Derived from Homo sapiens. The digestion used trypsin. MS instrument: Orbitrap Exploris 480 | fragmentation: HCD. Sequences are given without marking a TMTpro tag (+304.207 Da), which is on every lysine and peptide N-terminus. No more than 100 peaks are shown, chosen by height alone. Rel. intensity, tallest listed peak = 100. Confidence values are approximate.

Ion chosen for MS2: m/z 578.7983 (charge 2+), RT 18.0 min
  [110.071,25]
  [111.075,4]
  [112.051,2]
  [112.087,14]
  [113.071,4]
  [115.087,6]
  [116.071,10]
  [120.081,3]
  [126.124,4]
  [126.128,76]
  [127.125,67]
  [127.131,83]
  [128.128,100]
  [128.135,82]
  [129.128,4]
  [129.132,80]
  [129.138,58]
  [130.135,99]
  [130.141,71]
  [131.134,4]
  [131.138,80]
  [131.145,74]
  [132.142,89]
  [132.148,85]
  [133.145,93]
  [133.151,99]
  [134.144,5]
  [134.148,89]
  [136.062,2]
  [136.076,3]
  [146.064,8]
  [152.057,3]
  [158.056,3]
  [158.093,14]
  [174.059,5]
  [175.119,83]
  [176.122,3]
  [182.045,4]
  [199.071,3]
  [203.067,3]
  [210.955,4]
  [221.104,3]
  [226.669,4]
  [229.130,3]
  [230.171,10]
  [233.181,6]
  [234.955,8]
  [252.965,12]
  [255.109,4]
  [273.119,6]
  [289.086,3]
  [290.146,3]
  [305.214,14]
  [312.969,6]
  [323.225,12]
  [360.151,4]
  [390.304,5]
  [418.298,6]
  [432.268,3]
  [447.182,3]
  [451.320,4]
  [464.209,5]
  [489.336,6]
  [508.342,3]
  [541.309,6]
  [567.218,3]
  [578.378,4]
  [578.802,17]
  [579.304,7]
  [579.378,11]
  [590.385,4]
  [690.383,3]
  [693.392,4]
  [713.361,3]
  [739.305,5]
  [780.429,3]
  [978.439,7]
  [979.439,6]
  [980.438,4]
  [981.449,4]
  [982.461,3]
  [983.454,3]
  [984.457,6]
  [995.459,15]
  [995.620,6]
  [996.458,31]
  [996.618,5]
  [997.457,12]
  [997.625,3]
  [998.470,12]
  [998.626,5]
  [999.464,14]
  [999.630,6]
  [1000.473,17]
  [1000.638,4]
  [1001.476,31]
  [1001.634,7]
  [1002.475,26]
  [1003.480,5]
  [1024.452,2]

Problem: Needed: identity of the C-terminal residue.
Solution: Arginine, symbol R.

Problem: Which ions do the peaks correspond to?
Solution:
112.087 → immonium R-NH3
126.124 → reporter ion
126.128 → reporter ion
127.125 → reporter ion
127.131 → reporter ion
128.128 → reporter ion
128.135 → reporter ion
129.128 → reporter ion
129.132 → reporter ion
129.138 → reporter ion
130.135 → reporter ion
130.141 → reporter ion
131.134 → reporter ion
131.138 → reporter ion
131.145 → reporter ion
132.142 → reporter ion
132.148 → reporter ion
133.145 → reporter ion
133.151 → reporter ion
134.144 → reporter ion
134.148 → reporter ion
158.093 → y1-NH3+
175.119 → y1+
176.122 → y1+ isotope
273.119 → y2-NH3+
290.146 → y2+
305.214 → whole tag
360.151 → y3-NH3+
390.304 → a1+
418.298 → b1+
447.182 → y4-NH3+
464.209 → y4+
489.336 → b2+
567.218 → y5+
578.802 → parent++
579.304 → parent++ isotope
590.385 → b3+
693.392 → b4+
739.305 → y7+
780.429 → b5+

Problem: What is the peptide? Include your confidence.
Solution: LATCSSDR [99%]